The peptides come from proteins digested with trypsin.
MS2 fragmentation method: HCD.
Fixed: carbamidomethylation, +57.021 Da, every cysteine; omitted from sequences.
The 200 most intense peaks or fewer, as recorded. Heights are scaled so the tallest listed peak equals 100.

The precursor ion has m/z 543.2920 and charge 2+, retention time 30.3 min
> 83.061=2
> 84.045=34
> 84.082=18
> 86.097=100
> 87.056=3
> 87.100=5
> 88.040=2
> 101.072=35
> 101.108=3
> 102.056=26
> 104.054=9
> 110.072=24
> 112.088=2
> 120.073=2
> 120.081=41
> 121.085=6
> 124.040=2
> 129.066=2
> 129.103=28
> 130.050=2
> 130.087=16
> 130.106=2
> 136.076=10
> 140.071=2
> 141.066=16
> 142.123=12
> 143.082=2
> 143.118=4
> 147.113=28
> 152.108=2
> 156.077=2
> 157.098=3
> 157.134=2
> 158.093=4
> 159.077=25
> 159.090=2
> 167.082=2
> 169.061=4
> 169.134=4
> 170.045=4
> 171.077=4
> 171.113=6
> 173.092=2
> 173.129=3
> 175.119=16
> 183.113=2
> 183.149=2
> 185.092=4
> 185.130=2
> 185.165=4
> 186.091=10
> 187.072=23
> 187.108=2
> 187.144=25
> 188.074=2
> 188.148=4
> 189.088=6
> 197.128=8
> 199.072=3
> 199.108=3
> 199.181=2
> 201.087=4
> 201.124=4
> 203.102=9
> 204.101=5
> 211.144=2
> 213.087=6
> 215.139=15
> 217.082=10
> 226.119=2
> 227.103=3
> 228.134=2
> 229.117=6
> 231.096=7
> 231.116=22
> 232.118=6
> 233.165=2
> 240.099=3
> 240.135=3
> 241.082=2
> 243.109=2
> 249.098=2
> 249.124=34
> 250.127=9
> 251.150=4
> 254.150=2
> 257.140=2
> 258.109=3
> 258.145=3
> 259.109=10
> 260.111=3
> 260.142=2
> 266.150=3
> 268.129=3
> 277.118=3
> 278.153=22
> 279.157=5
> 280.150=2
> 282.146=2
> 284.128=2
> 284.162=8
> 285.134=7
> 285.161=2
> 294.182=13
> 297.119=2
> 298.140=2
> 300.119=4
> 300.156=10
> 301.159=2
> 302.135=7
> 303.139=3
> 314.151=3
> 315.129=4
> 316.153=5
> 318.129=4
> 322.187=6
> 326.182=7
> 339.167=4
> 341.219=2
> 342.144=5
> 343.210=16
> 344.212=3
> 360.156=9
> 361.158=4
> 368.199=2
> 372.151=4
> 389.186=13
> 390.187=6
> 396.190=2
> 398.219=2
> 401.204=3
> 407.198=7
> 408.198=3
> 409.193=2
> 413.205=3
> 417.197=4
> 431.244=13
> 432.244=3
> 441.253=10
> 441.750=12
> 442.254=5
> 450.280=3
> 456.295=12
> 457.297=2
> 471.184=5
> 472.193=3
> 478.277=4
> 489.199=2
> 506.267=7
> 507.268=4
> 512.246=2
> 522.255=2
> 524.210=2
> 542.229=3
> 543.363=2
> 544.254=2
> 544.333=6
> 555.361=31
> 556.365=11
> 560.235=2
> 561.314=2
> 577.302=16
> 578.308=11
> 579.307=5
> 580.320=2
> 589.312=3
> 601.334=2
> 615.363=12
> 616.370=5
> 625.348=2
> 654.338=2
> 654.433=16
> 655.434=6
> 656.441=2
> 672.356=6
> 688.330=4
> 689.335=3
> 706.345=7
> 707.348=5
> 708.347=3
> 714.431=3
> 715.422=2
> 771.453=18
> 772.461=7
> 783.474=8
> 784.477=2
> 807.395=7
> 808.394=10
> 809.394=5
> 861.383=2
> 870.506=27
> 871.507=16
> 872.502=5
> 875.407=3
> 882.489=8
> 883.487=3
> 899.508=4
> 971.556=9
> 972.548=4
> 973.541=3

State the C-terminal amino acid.
Lysine (K).

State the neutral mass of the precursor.
Take the m/z, subtract 1.00728, multiply what remains by 2, and you get 1084.569 Da.

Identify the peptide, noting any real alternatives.
  GEQGVALHFK - 99%

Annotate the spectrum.
m/z 84.05: immonium E-H2O
m/z 84.08: immonium K-NH3
m/z 86.10: immonium L/I
m/z 87.10: immonium L/I isotope
m/z 101.07: immonium Q
m/z 101.11: immonium K
m/z 102.06: immonium E
m/z 110.07: immonium H
m/z 120.08: immonium F
m/z 121.09: immonium F isotope
m/z 129.10: y(1)-H2O+
m/z 130.09: y(1)-NH3+
m/z 130.11: y(1)-H2O+ isotope
m/z 147.11: y(1)+
m/z 159.08: a(2)+
m/z 169.06: b(2)-H2O+
m/z 187.07: b(2)+
m/z 188.07: b(2)+ isotope
m/z 228.13: internal-GVA
m/z 294.18: y(2)+
m/z 297.12: b(3)-H2O+
m/z 315.13: b(3)+
m/z 322.19: internal-ALH
m/z 341.22: internal-GVAL
m/z 372.15: b(4)+
m/z 398.22: internal-LHF
m/z 431.24: y(3)+
m/z 432.24: y(3)+ isotope
m/z 441.75: y(8)-NH3++
m/z 442.25: y(8)-NH3++ isotope
m/z 506.27: y(9)-NH3++
m/z 615.36: y(5)+
m/z 616.37: y(5)+ isotope
m/z 714.43: y(6)+
m/z 771.45: y(7)+
m/z 772.46: y(7)+ isotope
m/z 882.49: y(8)-NH3+
m/z 883.49: y(8)-NH3+ isotope
m/z 899.51: y(8)+

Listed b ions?
b2, b3 and b4.

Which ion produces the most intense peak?
mz=86.097; ion=immonium L/I; description=the immonium ion of leucine or isoleucine

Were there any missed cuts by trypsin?
Missed sites: 0.